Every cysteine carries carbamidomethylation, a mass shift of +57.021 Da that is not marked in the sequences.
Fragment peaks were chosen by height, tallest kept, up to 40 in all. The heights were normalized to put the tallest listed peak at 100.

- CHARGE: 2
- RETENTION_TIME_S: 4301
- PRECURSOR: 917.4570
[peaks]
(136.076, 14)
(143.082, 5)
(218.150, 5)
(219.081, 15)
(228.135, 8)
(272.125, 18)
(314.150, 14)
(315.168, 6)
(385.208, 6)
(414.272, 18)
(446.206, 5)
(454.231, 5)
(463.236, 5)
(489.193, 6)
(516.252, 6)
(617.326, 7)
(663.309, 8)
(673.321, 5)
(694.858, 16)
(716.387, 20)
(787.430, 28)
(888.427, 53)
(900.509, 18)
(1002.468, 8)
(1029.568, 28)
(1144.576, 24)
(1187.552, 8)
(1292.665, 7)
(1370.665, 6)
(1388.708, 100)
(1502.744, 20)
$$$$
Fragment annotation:
y5: 617.326
y6: 716.387
y7: 787.430
y8: 900.509
y9: 1029.568
y10: 1144.576
y12: 1388.708
y12++: 694.858
y13: 1502.744
b2: 219.081
b4: 446.206
b3-H2O: 314.150
int(IN): 228.135
int(SIN): 315.168
int(PFDEIA): 673.321
Hits:
- MSINPFDEIAVEEAIR 99%
Calculated mass: 1832.8978 Da
Mass error: +0.9 ppm
Share of listed intensity explained: 64%
Cleavages seen: 9 of 15
Measured neutral mass: 1832.899 Da
Stretches of unproven order: M1-S2, P5-F6, E12-R16
Likely also present: AAELMVQSALALYEAGQNPGAEANMAK (3+), giving b2 143.082, y2 218.150, b3 272.125, b4 385.208, y4 463.236, b5 516.252, y6 663.309, y9 888.427, y10 1002.468, y12 1187.552

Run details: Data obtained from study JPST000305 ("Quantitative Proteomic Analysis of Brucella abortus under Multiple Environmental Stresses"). The biological source of the sample is Brucella abortus. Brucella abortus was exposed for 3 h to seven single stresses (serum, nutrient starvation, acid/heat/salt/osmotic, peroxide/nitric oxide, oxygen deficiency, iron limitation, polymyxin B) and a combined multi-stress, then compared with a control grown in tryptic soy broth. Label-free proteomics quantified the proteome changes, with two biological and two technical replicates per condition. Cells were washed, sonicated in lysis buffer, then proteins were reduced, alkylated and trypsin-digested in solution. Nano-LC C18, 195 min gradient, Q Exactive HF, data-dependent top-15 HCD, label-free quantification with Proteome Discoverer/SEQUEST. Sample details: strain: 104-M; material: cells. For digestion, trypsin was used.